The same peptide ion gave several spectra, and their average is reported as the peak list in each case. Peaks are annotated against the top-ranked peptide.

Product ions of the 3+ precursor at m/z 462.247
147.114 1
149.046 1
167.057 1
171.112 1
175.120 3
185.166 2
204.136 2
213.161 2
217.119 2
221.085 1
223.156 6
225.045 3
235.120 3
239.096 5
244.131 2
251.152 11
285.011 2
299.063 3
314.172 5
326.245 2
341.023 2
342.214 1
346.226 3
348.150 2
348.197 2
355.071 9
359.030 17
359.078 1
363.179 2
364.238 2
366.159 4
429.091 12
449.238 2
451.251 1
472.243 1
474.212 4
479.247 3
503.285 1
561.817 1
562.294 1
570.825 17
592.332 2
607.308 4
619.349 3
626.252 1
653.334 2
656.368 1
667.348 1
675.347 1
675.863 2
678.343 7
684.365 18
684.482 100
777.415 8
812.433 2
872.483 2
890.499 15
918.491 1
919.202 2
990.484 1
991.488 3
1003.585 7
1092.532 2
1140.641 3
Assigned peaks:
147.114: y1
204.136: y2
326.245: int(LLV)
364.238: int(HLL)
449.238: y5
561.817: y12-18^2+
570.825: y12^2+
607.308: y7
619.349: y13^2+
678.343: y8
777.415: y9
872.483: y10-18
890.499: y10
918.491: b9-18
1003.585: y11
1140.641: y12
Suggested sequence: M(ox)PHLLVAGTTGSGK
How sure: 98%
Modified residues: oxidation on M1 | Formula: C59H101N17O19S | Calculated monoisotopic mass: 1383.7180 Da | Cleavages seen: 10 of 13 | Protein: DNA translocase FtsK (ftsK, P46889) | Residues: 984-997 | Species: Escherichia coli

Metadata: The sample was taken from Escherichia coli. Fragmentation method: HCD.